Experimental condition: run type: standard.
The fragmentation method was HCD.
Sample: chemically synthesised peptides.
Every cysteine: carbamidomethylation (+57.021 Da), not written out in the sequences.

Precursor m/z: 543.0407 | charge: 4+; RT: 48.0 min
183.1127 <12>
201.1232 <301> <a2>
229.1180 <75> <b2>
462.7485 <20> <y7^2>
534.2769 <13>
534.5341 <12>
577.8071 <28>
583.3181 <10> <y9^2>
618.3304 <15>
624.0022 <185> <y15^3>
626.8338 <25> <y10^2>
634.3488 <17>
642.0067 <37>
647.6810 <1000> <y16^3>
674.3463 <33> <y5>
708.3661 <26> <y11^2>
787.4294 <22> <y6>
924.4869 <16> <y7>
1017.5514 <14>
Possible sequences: {"DLAGRLQYSLQHIQELER": "90%"}
PTMs: none
Molecular formula: C94H153N29O30
Calculated monoisotopic mass: 2168.1338 Da
Neutral mass: 2168.134 Da